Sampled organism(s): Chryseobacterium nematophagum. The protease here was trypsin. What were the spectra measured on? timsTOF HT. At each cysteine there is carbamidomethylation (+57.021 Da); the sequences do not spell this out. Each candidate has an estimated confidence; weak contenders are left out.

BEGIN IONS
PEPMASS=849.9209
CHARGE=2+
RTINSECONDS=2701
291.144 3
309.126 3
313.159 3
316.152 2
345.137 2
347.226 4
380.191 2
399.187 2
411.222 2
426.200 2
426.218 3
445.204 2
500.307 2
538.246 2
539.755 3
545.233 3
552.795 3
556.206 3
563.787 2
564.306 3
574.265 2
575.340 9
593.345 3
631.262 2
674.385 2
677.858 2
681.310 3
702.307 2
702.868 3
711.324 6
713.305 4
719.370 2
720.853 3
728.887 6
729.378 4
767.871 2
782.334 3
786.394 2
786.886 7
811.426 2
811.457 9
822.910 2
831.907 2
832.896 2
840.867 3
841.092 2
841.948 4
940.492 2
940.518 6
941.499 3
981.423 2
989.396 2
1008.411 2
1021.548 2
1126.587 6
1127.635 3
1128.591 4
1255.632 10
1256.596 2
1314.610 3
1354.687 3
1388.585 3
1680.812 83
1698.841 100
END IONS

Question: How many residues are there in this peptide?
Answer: Residue count: 14.

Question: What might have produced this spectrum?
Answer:
1) QDTVEWEHVVESLK, probability 0.99

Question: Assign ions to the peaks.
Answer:
ion	m/z
y3 +SLK	347.226
y5 +VE	575.340
y7 +HV	811.457
y8 +E	940.518
y9 +W	1126.587
y10 +E	1255.632
y11 +V	1354.687
y11(2+)	677.858
b3 +QDT	345.137
y12-H2O(2+)	719.370
b4-H2O	426.200
b8-NH3	1008.411
b12-H2O(2+)	711.324
b13-H2O(2+)	767.871
prec	1698.841

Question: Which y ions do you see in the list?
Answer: y3, y5, y7, y8, y9, y10 and y11.